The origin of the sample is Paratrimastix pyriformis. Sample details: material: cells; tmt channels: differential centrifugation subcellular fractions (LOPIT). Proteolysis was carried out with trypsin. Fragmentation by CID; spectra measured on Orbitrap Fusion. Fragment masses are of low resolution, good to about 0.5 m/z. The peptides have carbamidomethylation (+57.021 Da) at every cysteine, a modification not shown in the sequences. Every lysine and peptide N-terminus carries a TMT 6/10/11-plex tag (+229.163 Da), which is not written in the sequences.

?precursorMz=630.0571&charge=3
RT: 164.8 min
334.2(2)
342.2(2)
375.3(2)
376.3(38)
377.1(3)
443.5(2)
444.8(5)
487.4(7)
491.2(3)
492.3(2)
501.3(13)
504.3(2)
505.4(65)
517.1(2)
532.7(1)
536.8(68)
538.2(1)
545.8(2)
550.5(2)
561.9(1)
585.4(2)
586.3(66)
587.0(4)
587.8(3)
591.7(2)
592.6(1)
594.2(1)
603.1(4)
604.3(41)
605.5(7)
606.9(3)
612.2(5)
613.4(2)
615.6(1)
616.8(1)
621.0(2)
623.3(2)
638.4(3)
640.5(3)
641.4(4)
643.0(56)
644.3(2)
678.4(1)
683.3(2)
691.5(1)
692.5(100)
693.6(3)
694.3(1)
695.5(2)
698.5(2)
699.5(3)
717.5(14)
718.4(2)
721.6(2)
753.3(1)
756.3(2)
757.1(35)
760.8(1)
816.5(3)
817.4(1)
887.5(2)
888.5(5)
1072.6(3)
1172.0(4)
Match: FLTPEALAVLVEK - near certain
Mods: only the fixed ones; Formula: C84[13C]8H152N16[15N]2O23; Bonds covered: 6 of 12; Specificity: one end was not made by the enzyme; Residues the ladder does not order: F1-A6, L7-A8
Marked peaks: y1 = 376.3, y2-H2O = 487.4, b7 2+ or y7 2+ = 501.3, y2 = 505.4, b8 2+ or y8 2+ = 536.8, b9 2+ = 586.3, y3 = 604.3, y3 13C = 605.5, y10-H2O 2+ = 640.5, b10 2+ = 643.0, b11 2+ = 692.5, y4-H2O = 699.5, y4 = 717.5, y4 13C = 718.4, b12 2+ = 757.1, y5 = 816.5, y5 13C = 817.4, b6 = 888.5, b8 = 1072.6